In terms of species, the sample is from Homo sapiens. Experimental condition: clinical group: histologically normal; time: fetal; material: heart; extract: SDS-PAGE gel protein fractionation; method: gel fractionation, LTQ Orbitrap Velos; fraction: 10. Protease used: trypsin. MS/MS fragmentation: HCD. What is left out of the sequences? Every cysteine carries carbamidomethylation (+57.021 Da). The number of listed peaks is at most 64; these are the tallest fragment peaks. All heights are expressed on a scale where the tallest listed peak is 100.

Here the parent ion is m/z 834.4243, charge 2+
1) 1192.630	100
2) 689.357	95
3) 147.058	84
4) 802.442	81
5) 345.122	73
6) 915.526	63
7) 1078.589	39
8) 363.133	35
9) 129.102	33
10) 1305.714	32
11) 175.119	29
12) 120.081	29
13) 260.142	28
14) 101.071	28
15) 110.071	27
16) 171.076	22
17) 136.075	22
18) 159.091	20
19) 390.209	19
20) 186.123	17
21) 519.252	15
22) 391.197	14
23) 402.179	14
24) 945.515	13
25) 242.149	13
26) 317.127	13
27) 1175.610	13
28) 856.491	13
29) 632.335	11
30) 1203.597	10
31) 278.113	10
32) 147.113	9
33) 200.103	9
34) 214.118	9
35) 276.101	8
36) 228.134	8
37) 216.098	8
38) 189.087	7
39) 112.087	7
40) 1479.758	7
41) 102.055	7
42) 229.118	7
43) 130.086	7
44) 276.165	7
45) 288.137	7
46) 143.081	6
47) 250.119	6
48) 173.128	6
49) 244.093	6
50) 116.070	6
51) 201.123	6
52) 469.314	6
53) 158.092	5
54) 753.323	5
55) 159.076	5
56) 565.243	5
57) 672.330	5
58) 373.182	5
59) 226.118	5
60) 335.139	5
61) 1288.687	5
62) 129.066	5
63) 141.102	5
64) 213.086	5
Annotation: 175.119 = y_1, 276.165 = y_2, 390.209 = y_3, 519.252 = y_4, 632.335 = y_5, 689.357 = y_6, 802.442 = y_7, 915.526 = y_8, 1078.589 = y_9, 1192.630 = y_10, 1305.714 = y_11, 363.133 = b_3, 753.323 = b_6, 158.092 = y_1-NH3, 373.182 = y_3-NH3, 672.330 = y_6-NH3, 1175.610 = y_10-NH3, 1288.687 = y_11-NH3, 345.122 = b_3-H2O, 335.139 = a_3, 216.098 = internal-NT, 228.134 = internal-IN, 244.093 = internal-EN, 250.119 = internal-NY-CO, 278.113 = internal-NY, 391.197 = internal-INY, 102.055 = E immonium, 112.087 = R-NH3 immonium, 136.075 = Y immonium
Peptide call: [+43.0058]-STMINYLLGLENTR (prob. 0.99)
Formula: C71H118N20O24S; Calculated monoisotopic mass: 1666.8349 Da; Backbone bonds with an ion: 11 of 13